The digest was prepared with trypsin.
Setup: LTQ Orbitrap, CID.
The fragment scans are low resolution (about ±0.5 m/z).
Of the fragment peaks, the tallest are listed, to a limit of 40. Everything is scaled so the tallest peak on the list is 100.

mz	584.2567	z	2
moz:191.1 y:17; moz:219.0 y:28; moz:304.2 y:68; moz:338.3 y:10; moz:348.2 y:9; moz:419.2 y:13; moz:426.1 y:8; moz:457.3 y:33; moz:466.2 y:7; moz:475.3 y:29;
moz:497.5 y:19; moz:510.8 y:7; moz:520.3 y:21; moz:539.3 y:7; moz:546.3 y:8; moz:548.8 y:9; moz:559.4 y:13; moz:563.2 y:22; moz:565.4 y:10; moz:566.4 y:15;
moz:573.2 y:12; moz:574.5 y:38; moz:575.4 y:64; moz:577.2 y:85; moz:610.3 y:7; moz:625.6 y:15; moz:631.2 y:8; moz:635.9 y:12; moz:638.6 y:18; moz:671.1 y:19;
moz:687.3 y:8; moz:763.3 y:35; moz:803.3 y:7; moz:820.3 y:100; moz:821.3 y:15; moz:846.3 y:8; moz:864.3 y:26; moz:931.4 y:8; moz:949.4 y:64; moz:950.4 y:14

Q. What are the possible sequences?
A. AFEGWGTDER [very high, 99%]

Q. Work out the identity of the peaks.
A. 191.1 [a2], 219.0 [b2], 304.2 [y2], 348.2 [b3], 419.2 [y3], 466.2 [y8-H2O 2+], 475.3 [y8 2+], 520.3 [y4], 548.8 [y9 2+], 563.2 [a5], 573.2 [b5-H2O], 575.4 [parent-H2O 2+], 577.2 [y5], 631.2 [b6-NH3], 763.3 [y6], 803.3 [y7-NH3], 820.3 [y7], 821.3 [y7 isotope], 846.3 [b8-H2O], 864.3 [b8], 931.4 [y8-H2O], 949.4 [y8], 950.4 [y8 isotope]

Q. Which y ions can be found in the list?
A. y2, y3, y4, y5, y6, y7, y8 and y9.

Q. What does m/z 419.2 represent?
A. m/z 419.2 corresponds to y3, i.e. the last 3 residues (DER), charge 1+.